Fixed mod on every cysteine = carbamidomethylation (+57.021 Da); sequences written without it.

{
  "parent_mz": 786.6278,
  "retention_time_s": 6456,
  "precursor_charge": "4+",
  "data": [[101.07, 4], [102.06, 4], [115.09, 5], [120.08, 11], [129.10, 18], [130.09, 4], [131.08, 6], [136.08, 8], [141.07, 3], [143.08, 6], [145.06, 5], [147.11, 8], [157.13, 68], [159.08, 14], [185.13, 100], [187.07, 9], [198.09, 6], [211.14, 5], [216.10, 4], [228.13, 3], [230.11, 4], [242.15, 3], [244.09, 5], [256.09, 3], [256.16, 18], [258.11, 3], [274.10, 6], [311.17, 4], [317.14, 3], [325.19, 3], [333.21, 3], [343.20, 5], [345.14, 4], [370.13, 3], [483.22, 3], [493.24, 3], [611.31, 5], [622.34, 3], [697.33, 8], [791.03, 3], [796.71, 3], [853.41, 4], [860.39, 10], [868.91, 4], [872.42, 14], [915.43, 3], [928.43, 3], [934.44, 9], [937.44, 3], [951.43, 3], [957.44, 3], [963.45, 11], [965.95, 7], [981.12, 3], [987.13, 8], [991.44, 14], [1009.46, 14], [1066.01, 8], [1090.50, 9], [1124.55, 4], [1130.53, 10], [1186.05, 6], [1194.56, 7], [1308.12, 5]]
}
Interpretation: LAASGEGGLQELSGHFENQKVMYGFCSVK
Match confidence: 99%
Precursor mass error: -1.0 ppm | Protein: Drebrin (DBN1, Q16643) | Measured neutral mass: 3142.482 Da
Fragment assignments: 101.07 immonium Q | 102.06 immonium E | 115.09 int. AA-CO | 120.08 immonium F | 129.10 y1-H2O | 130.09 y1-NH3 | 131.08 int. AS-CO | 136.08 immonium Y | 141.07 int. AS-H2O | 143.08 int. AA | 145.06 int. SG | 147.11 y1 | 157.13 a2 | 159.08 int. AS | 185.13 b2 | 187.07 int. GE | 198.09 int. ASG-H2O | 216.10 int. ASG | 228.13 int. GGL | 230.11 int. AAS | 242.15 int. LQ | 244.09 int. EN | 256.09 int. SGE-H2O | 256.16 b3 | 258.11 int. QE | 274.10 int. SGE | 325.19 b4-H2O | 333.21 y3 | 343.20 b4 | 345.14 int. ASGE | 493.24 y4 | 697.33 y6 | 796.71 y20+++ | 853.41 y22+++ | 860.39 y7 | 868.91 y14++ | 872.42 y23+++ | 915.43 y24+++ | 928.43 y15-H2O++ | 934.44 y25+++ | 937.44 y15++ | 957.44 y16-NH3++ | 963.45 b19++ | 965.95 y16++ | 987.13 y27+++ | 991.44 y8 | 1009.46 y17++ | 1066.01 y18++ | 1090.50 y9 | 1130.53 y19++ | 1186.05 y20-NH3++ | 1194.56 y20++ | 1308.12 y23++

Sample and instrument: This one is from Homo sapiens. The protein sample was treated with trypsin for digestion. Fragmentation was done with HCD.